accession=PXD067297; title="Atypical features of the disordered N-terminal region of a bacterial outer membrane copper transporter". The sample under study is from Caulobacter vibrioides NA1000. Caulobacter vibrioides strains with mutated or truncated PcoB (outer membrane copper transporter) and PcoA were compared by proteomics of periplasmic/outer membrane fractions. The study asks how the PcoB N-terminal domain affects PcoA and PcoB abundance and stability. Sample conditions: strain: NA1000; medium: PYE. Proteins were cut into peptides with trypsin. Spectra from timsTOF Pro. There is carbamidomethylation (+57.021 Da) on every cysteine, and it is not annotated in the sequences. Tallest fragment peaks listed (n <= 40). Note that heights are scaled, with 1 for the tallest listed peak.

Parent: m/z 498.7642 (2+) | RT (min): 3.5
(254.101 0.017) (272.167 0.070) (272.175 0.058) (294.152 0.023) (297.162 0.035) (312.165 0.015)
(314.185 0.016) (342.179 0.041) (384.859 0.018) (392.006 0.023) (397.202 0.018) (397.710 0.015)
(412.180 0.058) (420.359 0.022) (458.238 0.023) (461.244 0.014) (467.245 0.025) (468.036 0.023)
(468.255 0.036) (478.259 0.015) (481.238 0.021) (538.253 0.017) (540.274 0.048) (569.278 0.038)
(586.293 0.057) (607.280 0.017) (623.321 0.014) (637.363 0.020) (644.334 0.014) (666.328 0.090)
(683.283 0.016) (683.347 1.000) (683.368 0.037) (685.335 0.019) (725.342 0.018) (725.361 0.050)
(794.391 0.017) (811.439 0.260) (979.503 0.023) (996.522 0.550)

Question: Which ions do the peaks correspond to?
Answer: 272.175 -> y2; 458.238 -> y4; 586.293 -> y5; 683.347 -> y6; 342.179 -> y6(2+); 811.439 -> y7; 314.185 -> b3; 725.361 -> b7; 569.278 -> y5-NH3; 666.328 -> y6-NH3; 397.710 -> y7-NH3(2+); 461.244 -> y8-H2O(2+); 996.522 -> prec

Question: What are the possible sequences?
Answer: GQKPQGEPR
Reliability: secure
Alternatives: none in contention

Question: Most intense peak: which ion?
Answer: The annotation at m/z 683.347 is y6, which stands for the last 6 residues (PQGEPR), charge 1+.

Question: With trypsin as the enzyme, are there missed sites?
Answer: None present.